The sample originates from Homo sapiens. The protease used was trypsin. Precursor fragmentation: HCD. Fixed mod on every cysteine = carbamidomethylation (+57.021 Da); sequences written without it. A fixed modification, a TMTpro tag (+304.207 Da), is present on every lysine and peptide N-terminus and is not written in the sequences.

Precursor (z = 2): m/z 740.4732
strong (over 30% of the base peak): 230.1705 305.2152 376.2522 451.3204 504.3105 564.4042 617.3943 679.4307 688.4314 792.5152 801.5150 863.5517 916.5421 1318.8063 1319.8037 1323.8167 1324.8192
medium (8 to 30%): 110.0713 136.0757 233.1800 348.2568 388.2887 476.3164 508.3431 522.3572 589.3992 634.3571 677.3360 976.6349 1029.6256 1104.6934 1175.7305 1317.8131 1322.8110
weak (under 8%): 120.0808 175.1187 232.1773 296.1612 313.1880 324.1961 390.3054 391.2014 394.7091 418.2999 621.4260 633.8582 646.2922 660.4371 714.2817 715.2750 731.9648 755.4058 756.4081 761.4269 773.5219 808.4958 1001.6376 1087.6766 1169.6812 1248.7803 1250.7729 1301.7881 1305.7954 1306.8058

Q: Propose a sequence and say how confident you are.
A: AQIAIDIK
Match confidence: 99%

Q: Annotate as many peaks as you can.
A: 305.2152 = whole tag | 313.1880 = QIA internal | 348.2568 = a(1) | 376.2522 = b(1) | 451.3204 = y(1) | 476.3164 = a(2) | 504.3105 = b(2) | 564.4042 = y(2) | 589.3992 = a(3) | 617.3943 = b(3) | 660.4371 = a(4) | 679.4307 = y(3) | 688.4314 = b(4) | 731.9648 = prec-17^2+ | 773.5219 = a(5) | 792.5152 = y(4) | 801.5150 = b(5) | 863.5517 = y(5) | 916.5421 = b(6) | 976.6349 = y(6) | 1001.6376 = a(7) | 1029.6256 = b(7) | 1087.6766 = y(7)-17 | 1104.6934 = y(7)

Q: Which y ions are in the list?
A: y1, y2, y3, y4, y5, y6 and y7.

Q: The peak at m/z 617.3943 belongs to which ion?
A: That peak, m/z 617.3943, is b(3): the first 3 residues (AQI), charge 1+.

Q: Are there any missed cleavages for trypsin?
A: Missed sites: 0.